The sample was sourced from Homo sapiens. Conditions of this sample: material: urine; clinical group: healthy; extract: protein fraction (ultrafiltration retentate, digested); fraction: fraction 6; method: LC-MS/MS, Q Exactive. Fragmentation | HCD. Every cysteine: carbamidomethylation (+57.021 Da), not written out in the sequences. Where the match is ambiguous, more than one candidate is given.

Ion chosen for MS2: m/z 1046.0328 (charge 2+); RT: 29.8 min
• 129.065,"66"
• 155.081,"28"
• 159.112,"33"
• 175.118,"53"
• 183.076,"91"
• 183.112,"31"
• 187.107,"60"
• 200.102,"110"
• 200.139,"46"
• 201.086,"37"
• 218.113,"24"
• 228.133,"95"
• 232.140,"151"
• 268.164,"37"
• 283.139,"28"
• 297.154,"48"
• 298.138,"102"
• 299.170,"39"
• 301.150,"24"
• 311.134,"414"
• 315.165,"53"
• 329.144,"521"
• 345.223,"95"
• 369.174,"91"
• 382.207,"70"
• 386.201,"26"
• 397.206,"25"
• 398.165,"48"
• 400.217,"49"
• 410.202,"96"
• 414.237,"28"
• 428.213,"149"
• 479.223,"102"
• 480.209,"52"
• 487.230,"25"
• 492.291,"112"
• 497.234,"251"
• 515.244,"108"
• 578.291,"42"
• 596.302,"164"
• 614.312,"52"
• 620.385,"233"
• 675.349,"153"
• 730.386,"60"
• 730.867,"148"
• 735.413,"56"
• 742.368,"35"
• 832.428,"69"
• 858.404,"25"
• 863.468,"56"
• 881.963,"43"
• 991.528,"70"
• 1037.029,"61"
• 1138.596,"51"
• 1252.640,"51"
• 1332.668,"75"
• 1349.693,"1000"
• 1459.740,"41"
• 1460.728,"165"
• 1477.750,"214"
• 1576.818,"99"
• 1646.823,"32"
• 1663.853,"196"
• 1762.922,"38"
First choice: EAQVSVQPNFQQDKFLGR
Certainty: 0.99
Other candidates: none in contention
Chemical formula: C92H143N27O29; Theoretical neutral mass: 2090.0545 Da; Error: -1.7 ppm; Share of listed intensity explained: 87%; Protein match: Prostaglandin-H2 D-isomerase (PTGDS, P41222); Position in protein: 25-42; Taxon: Homo sapiens; Residues the ladder does not order: E1-A2
Ions assigned: 175.118 y1; 232.140 y2; 345.223 y3; 492.291 y4; 620.385 y5; 735.413 y6; 863.468 y7; 991.528 y8; 1138.596 y9; 1252.640 y10; 1349.693 y11; 675.349 y11^2; 1477.750 y12; 1576.818 y13; 1663.853 y14; 832.428 y14^2; 1762.922 y15; 881.963 y15^2; 201.086 b2; 329.144 b3; 428.213 b4; 515.244 b5; 614.312 b6; 742.368 b7; 1332.668 y11-NH3; 1459.740 y12-H2O; 1460.728 y12-NH3; 730.867 y12-NH3^2; 1646.823 y14-NH3; 183.076 b2-H2O; 311.134 b3-H2O; 410.202 b4-H2O; 497.234 b5-H2O; 596.302 b6-H2O; 301.150 a3; 400.217 a4; 1037.029 p-H2O^2; 159.112 internal VS-CO; 187.107 internal VS; 200.102 internal AQ; 200.139 internal QV-CO; 228.133 internal QV; 297.154 internal QVS-H2O; 299.170 internal AQV; 315.165 internal QVS; 386.201 internal AQVS; 487.230 internal QPNF